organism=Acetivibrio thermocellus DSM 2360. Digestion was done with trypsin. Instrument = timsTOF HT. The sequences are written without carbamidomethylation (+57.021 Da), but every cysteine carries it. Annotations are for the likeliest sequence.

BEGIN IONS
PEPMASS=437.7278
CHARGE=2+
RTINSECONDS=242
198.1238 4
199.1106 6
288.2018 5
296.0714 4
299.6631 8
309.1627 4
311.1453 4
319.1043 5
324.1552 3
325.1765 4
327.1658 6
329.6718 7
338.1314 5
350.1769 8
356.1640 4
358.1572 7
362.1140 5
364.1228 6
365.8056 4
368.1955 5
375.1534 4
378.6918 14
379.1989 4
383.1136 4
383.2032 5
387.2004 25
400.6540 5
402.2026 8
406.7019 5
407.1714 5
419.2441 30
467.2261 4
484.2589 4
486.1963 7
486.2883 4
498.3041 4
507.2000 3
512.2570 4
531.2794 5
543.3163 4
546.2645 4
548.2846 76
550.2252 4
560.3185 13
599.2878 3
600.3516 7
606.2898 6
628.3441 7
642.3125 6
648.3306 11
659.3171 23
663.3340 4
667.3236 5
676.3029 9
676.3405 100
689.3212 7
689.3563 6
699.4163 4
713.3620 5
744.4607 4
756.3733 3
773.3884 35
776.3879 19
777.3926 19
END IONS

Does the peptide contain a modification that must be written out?
No, none.

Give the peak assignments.
m/z 199.11: b2
m/z 288.20: y2
m/z 327.17: b3
m/z 329.67: y5-H2O^2+
m/z 378.69: y6-NH3^2+
m/z 387.20: y6^2+
m/z 419.24: y3
m/z 486.20: PQEM internal
m/z 548.28: y4
m/z 599.29: PQEML internal
m/z 659.32: y5-NH3
m/z 676.34: y5
m/z 756.37: y6-NH3
m/z 773.39: y6

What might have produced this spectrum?
TPQEMLR, high

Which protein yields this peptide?
Carbohydrate binding family 6 (Cthe_3012, A3DJS9), residues 180 to 186.

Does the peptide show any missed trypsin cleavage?
No missed sites.

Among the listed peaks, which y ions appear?
y2, y3, y4, y5 and y6.

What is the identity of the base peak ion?
At m/z 676.3405: y5, corresponding to the last 5 residues (QEMLR), charge 1+.